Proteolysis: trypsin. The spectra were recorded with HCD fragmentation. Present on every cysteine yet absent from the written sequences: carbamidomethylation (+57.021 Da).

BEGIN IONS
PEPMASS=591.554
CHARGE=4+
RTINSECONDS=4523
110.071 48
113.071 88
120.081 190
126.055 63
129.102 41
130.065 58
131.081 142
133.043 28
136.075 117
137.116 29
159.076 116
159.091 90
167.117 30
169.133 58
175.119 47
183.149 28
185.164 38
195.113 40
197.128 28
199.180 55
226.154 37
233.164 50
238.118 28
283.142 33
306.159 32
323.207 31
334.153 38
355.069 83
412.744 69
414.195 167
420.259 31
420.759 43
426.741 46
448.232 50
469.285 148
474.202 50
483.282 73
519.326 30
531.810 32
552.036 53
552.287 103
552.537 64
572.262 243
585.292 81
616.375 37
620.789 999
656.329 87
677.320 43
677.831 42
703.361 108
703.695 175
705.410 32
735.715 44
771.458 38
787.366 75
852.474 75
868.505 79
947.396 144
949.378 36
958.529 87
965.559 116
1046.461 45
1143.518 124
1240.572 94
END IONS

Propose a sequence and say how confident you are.
GTPPPKVWFLPPVCMAHCIR, 99%

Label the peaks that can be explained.
y1: 175.119
y3: 448.232
y4: 585.292
y5: 656.329
y6: 787.366
y7: 947.396
y7++: 474.202
y8: 1046.461
y9: 1143.518
y9++: 572.262
y10: 1240.572
y10++: 620.789
y10+++: 414.195
y17+++: 703.361
y18+++: 735.715
y18++++: 552.036
b2: 159.076
b3-H2O: 238.118
a2: 131.081
internal PP-CO: 167.117
internal PV-CO: 169.133
internal PP: 195.113
internal PV: 197.128
internal PK: 226.154
internal WF-CO: 306.159
internal PPK: 323.207
internal WF: 334.153
internal PPPK: 420.259
internal PPPKV: 519.326
internal PPPKVW: 705.410
Imm-H: 110.071
Imm-F: 120.081
Imm-C(cam): 133.043
Imm-W: 159.091
y18++++ isotope: 552.287
y18++++ 2nd isotope: 552.537
y17+++ isotope: 703.695